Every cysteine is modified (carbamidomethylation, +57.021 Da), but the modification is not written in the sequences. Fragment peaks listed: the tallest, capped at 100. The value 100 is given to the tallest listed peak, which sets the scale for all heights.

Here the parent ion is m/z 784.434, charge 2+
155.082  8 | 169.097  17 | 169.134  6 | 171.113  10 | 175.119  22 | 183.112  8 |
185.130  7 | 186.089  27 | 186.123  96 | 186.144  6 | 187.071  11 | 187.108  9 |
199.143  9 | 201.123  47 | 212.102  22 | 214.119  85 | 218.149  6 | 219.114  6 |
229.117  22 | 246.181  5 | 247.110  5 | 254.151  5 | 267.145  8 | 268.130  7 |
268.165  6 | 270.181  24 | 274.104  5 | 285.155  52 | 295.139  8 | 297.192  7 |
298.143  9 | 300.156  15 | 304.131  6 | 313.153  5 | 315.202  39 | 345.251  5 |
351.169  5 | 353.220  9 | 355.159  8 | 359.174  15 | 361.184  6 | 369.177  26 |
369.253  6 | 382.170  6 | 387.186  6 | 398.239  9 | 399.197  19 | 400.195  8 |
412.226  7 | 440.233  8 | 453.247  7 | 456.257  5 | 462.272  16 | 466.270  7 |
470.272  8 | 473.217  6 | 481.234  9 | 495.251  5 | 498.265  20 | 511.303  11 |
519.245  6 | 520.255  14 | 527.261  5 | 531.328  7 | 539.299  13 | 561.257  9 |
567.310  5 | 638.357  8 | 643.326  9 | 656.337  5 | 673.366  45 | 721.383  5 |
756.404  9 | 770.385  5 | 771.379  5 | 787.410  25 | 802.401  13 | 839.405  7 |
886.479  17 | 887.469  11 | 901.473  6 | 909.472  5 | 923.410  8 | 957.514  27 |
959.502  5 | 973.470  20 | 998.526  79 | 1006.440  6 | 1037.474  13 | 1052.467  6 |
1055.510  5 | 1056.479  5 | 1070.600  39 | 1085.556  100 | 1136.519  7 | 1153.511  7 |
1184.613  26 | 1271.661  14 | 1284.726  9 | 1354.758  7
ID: NVANVIAVNPNFPAK
P(correct): 99%
Modified residues: none | Chemical formula: C71H114N20O20 | Cleavages seen: 11 of 14 | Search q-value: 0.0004 | From protein: Extra-cytoplasmic Solute Receptor protein (bug, Q1LR19) | Location: 125-139 | Observed mass: 1566.853 Da | Termini: one end was not made by the enzyme | Order taken from the database: N1-V2, P10-N11, A14-K15
Fragment ions: y2 218.149; y3 315.202; y4 462.272; y6 673.366; y7 787.410; y8 886.479; y9 957.514; y10 1070.600; y13 1354.758; b2 214.119; b3 285.155; b4 399.197; b5 498.265; y2-NH3 201.123; y3-H2O 297.192; y6-NH3 656.337; y7-NH3 770.385; b3-H2O 267.145; b3-NH3 268.130; b4-NH3 382.170; a2 186.123; a5 470.272; internal PNF 359.174; internal ANVI 398.239; internal NPNF 473.217; internal PNFPA 527.261

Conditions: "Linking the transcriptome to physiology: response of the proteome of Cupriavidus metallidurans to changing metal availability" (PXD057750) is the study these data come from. The sample analysed here came from Cupriavidus metallidurans CH34. The sample: medium: Tris-buffered mineral salt medium with sodium gluconate. Digested with trypsin. The spectra come from Orbitrap Exploris 480, and fragmentation was by HCD.